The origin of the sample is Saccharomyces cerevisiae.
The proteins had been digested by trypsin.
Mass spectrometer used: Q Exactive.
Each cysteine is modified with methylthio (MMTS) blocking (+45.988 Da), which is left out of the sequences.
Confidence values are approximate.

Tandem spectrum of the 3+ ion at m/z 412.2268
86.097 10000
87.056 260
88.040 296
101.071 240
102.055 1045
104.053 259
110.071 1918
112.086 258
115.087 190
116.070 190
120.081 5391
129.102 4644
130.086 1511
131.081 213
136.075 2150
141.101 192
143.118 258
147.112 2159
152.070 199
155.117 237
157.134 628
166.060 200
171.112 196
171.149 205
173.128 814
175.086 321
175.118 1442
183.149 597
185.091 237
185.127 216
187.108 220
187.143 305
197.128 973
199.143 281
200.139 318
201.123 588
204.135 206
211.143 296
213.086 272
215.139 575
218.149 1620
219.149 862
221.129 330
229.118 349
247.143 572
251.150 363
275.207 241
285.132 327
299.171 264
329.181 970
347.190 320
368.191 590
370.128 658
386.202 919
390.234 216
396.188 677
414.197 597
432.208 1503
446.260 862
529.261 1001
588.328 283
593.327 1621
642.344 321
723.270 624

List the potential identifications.
KSTDPLFVEAK
Probability: 99%

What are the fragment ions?
ion	m/z
y1+	147.112
y2+	218.149
y3+	347.190
y4+	446.260
y5+	593.327
b4+	432.208
b5+	529.261
b6+	642.344
y1-H2O+	129.102
y1-NH3+	130.086
y2-H2O+	200.139
y2-NH3+	201.123
y3-H2O+	329.181
b3-H2O+	299.171
b4-H2O+	414.197
b7-H2O++	386.202
internal PL-CO	183.149
internal DP-CO	185.091
internal PL	211.143
internal DP	213.086
internal FV-CO	219.149
internal VE	229.118
internal FV	247.143
imm(L/I)	86.097
imm(D)	88.040
imm(E)	102.055
imm(F)	120.081